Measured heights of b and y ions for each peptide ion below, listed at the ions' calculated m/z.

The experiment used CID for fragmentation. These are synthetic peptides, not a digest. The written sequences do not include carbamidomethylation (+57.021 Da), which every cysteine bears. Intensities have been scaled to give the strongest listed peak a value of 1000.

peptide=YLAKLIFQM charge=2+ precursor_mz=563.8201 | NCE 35
  277.155 ... 390 (b2)
  278.117 ... 160 (y2)
  348.192 ... 70 (b3)
  425.185 ... 710 (y3)
  425.746 ... 100 (y7(2+))
  476.287 ... 90 (b4)
  482.288 ... 20 (y8(2+))
  489.295 ... 870 (b8(2+))
  538.269 ... 80 (y4)
  589.371 ... 110 (b5)
  651.353 ... 80 (y5)
  702.455 ... 1000 (b6)
  779.448 ... 100 (y6)
  849.523 ... 430 (b7)
  850.486 ... 1000 (y7)
  963.570 ... 20 (y8)
  977.582 ... 430 (b8)

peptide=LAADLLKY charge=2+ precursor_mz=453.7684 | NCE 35
  182.081 ... 390 (y1)
  185.128 ... 360 (b2)
  256.166 ... 60 (b3)
  310.176 ... 180 (y2)
  326.189 ... 20 (y5(2+))
  361.708 ... 20 (y6(2+))
  363.231 ... 80 (b7(2+))
  371.193 ... 100 (b4)
  397.226 ... 10 (y7(2+))
  423.260 ... 150 (y3)
  484.277 ... 130 (b5)
  536.344 ... 110 (y4)
  597.361 ... 370 (b6)
  651.371 ... 170 (y5)
  722.408 ... 1000 (y6)
  725.456 ... 540 (b7)
  793.445 ... 150 (y7)

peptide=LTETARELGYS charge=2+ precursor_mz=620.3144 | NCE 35
  215.139 ... 40 (b2)
  269.113 ... 100 (y2)
  326.135 ... 110 (y3)
  344.182 ... 10 (b3)
  439.219 ... 40 (y4)
  445.229 ... 50 (b4)
  457.751 ... 30 (b8(2+))
  486.261 ... 30 (b9(2+))
  513.249 ... 50 (y9(2+))
  516.266 ... 40 (b5)
  563.772 ... 40 (y10(2+))
  568.261 ... 1000 (y5)
  672.367 ... 80 (b6)
  724.362 ... 120 (y6)
  795.400 ... 80 (y7)
  801.410 ... 90 (b7)
  896.447 ... 120 (y8)
  914.494 ... 550 (b8)
  971.516 ... 320 (b9)
  1025.490 ... 170 (y9)
  1126.537 ... 20 (y10)
  1134.579 ... 30 (b10)

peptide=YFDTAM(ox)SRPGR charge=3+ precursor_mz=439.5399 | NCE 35
  311.139 ... 110 (b2)
  395.703 ... 30 (y7(2+))
  426.166 ... 30 (b3)
  446.227 ... 40 (y8(2+))
  494.713 ... 50 (b8(2+))
  503.740 ... 1000 (y9(2+))
  577.275 ... 150 (y10(2+))

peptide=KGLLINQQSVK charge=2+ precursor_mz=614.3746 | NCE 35
  186.124 ... 20 (b2)
  246.181 ... 70 (y2)
  299.208 ... 140 (b3)
  333.213 ... 150 (y3)
  384.242 ... 110 (b7(2+))
  408.732 ... 10 (y7(2+))
  412.292 ... 360 (b4)
  448.272 ... 20 (b8(2+))
  461.272 ... 100 (y4)
  465.274 ... 30 (y8(2+))
  491.788 ... 50 (b9(2+))
  521.816 ... 30 (y9(2+))
  525.376 ... 450 (b5)
  541.322 ... 30 (b10(2+))
  550.327 ... 30 (y10(2+))
  589.330 ... 130 (y5)
  639.419 ... 70 (b6)
  703.373 ... 1000 (y6)
  767.477 ... 100 (b7)
  816.457 ... 970 (y7)
  895.536 ... 140 (b8)
  929.541 ... 500 (y8)
  982.568 ... 200 (b9)
  1042.625 ... 190 (y9)
  1081.636 ... 470 (b10)
  1099.647 ... 920 (y10)

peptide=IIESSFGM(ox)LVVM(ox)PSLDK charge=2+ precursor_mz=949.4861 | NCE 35
  356.218 ... 30 (b3)
  375.224 ... 40 (y3)
  443.250 ... 40 (b4)
  462.256 ... 40 (y4)
  509.286 ... 10 (y9(2+))
  530.282 ... 30 (b5)
  559.309 ... 1000 (y5)
  582.804 ... 30 (y10(2+))
  611.315 ... 30 (y11(2+))
  677.350 ... 50 (b6)
  684.849 ... 10 (y12(2+))
  706.344 ... 740 (y6)
  728.365 ... 30 (y13(2+))
  734.372 ... 40 (b7)
  771.881 ... 70 (y14(2+))
  805.412 ... 540 (y7)
  836.402 ... 170 (y15(2+))
  881.407 ... 80 (b8)
  892.944 ... 90 (y16(2+))
  904.481 ... 330 (y8)
  994.491 ... 130 (b9)
  1017.565 ... 170 (y9)
  1093.560 ... 300 (b10)
  1164.600 ... 100 (y10)
  1192.628 ... 420 (b11)
  1221.622 ... 350 (y11)
  1339.664 ... 820 (b12)
  1368.690 ... 180 (y12)
  1436.716 ... 20 (b13)
  1455.722 ... 70 (y13)
  1523.748 ... 40 (b14)
  1542.754 ... 70 (y14)
  1636.833 ... 60 (b15)
  1671.797 ... 20 (y15)
  1751.859 ... 70 (b16)

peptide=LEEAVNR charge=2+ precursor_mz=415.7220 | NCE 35
  175.119 ... 110 (y1)
  243.134 ... 530 (b2)
  289.162 ... 70 (y2)
  294.659 ... 20 (y5(2+))
  359.180 ... 270 (y6(2+))
  372.177 ... 100 (b3)
  388.230 ... 140 (y3)
  443.214 ... 60 (b4)
  459.267 ... 180 (y4)
  542.282 ... 60 (b5)
  588.310 ... 1000 (y5)
  656.325 ... 40 (b6)
  717.353 ... 70 (y6)

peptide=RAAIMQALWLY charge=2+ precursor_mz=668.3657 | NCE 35
  272.157 ... 20 (b5(2+))
  295.165 ... 120 (y2)
  412.267 ... 30 (b4)
  428.247 ... 20 (b8(2+))
  481.245 ... 90 (y3)
  521.287 ... 470 (b9(2+))
  543.307 ... 30 (b5)
  577.829 ... 1000 (b10(2+))
  594.329 ... 30 (y4)
  742.403 ... 50 (b7)
  793.424 ... 10 (y6)
  855.487 ... 210 (b8)
  924.465 ... 20 (y7)
  1041.566 ... 290 (b9)
  1154.650 ... 30 (b10)

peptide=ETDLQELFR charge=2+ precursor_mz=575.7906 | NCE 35
  175.119 ... 320 (y1)
  231.098 ... 40 (b2)
  282.661 ... 70 (y4(2+))
  322.187 ... 830 (y2)
  346.124 ... 30 (b3)
  346.690 ... 20 (y5(2+))
  403.232 ... 60 (y6(2+))
  435.271 ... 490 (y3)
  459.209 ... 90 (b4)
  460.745 ... 100 (y7(2+))
  511.269 ... 90 (y8(2+))
  564.314 ... 1000 (y4)
  587.267 ... 30 (b5)
  692.373 ... 800 (y5)
  716.310 ... 60 (b6)
  805.457 ... 80 (y6)
  829.394 ... 120 (b7)
  920.484 ... 180 (y7)
  976.462 ... 60 (b8)

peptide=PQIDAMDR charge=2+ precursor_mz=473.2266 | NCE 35
  175.119 ... 80 (y1)
  226.119 ... 460 (b2)
  246.615 ... 10 (y4(2+))
  290.146 ... 30 (y2)
  339.203 ... 130 (b3)
  421.186 ... 60 (y3)
  424.700 ... 40 (y7(2+))
  454.230 ... 130 (b4)
  492.223 ... 200 (y4)
  525.267 ... 30 (b5)
  607.250 ... 410 (y5)
  656.307 ... 10 (b6)
  720.334 ... 1000 (y6)
  771.334 ... 90 (b7)
  848.393 ... 120 (y7)

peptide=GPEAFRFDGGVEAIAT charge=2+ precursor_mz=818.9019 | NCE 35
  284.124 ... 40 (b3)
  355.161 ... 60 (b4)
  460.717 ... 140 (b8(2+))
  502.230 ... 150 (b5)
  631.794 ... 80 (b12(2+))
  660.356 ... 350 (y7)
  741.865 ... 10 (y14(2+))
  759.373 ... 120 (b15(2+))
  790.391 ... 20 (y15(2+))
  977.448 ... 140 (b9)
  1135.574 ... 1000 (y11)
  1282.643 ... 380 (y12)
  1353.680 ... 130 (y13)
  1482.722 ... 20 (y14)